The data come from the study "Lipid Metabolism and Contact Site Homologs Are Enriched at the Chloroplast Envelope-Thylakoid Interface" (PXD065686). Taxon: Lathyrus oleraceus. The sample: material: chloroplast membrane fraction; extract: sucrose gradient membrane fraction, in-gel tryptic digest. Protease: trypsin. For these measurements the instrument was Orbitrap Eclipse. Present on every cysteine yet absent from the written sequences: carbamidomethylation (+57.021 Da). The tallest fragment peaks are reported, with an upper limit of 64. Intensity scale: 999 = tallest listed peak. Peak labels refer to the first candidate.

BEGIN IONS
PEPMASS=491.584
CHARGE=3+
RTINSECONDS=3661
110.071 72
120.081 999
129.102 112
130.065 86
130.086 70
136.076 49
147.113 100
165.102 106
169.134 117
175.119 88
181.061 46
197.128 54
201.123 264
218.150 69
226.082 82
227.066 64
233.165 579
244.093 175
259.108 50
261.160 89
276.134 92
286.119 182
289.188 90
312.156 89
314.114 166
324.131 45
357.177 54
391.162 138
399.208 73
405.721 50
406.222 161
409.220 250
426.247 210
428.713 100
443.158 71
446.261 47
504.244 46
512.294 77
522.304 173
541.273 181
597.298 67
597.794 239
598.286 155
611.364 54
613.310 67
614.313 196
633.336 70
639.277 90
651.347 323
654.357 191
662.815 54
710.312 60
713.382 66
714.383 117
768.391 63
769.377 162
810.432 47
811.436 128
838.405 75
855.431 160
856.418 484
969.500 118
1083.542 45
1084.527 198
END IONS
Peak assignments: 147.11 -> y1, 218.15 -> y2, 289.19 -> y3, 426.25 -> y4, 541.27 -> y5, 654.36 -> y6, 769.38 -> y7, 856.42 -> y8, 428.71 -> y8++, 969.50 -> y9, 1084.53 -> y10, 261.16 -> b2, 504.24 -> b4, 129.10 -> y1-H2O, 130.09 -> y1-NH3, 201.12 -> y2-NH3, 409.22 -> y4-NH3, 838.41 -> y8-H2O, 597.79 -> y11-H2O++, 598.29 -> y11-NH3++, 233.17 -> a2, 244.09 -> int(QD), 276.13 -> int(FQ), 324.13 -> int(DHA), 357.18 -> int(QDI), 391.16 -> int(FQD), 110.07 -> immonium H, 120.08 -> immonium F
Interpretation: LFQDISN[+0.9840]LDHAAK
Estimated probability: 0.98
PTMs: deamidation on N7
Chemical formula: C65H101N17O22
Explained intensity: 61%
Bond coverage: 11 of 12
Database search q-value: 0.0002
Protein's organism: Pisum sativum
Observed mass: 1471.730 Da
Order not shown by the fragments: L1-F2